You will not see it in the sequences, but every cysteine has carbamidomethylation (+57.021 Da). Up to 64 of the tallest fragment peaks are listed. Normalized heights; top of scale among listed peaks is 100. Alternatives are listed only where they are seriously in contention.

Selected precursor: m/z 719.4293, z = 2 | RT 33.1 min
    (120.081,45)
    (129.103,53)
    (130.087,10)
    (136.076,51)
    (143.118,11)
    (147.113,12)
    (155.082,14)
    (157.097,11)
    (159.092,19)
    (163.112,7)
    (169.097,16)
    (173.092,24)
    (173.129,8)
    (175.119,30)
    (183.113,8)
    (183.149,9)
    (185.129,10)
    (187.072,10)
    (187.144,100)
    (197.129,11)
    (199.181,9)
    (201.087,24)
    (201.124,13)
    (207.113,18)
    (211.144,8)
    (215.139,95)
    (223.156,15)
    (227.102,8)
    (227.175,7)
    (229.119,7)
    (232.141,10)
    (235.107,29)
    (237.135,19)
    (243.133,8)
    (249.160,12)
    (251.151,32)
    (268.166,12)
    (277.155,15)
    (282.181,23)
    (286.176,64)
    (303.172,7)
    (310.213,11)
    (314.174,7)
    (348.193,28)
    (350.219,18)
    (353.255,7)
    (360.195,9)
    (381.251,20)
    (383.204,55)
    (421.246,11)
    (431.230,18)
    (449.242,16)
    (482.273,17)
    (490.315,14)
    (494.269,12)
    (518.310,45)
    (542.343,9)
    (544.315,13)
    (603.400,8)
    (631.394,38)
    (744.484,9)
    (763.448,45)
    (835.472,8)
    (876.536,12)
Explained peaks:
* 187.144 = a2
* 215.139 = b2
* 286.176 = b3
* 383.204 = y3
* 136.076 = immonium Y
* 518.310 = int PAIVH
* 763.448 = y7
* 631.394 = int PAIVHI
* 348.193 = int LAY
* 282.181 = int LPA
* 381.251 = int PAIV
* 431.230 = b4-H2O
* 350.219 = int IVH
* 482.273 = y4
* 449.242 = b4
* 544.315 = b5-H2O
* 876.536 = y8
* 268.166 = b3-H2O
* 421.246 = a4
* 197.129 = b2-H2O
* 229.119 = y2-NH3
Match: TLAYLLPAIVHIN (confidence 0.99)
Mods: none; Monoisotopic mass: 1436.8391 Da; Error: +3.4 ppm; Backbone bonds with an ion: 7 of 12; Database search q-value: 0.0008; Neutral mass: 1436.844 Da; Order not fixed by the main ion series: T1-L2, P7-I9, H11-N13

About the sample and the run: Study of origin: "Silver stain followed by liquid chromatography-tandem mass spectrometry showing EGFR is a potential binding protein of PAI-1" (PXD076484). This one is from Homo sapiens. Recorded for this sample: strain: Panc-1; material: pancreatic ductal adenocarcinoma cells; treatment: pull-down with bait Flag-PAI-1; extract: anti-Flag immunoprecipitate. Digestion protease: trypsin. The fragmentation method was HCD, and the measurements were made on Q Exactive Plus.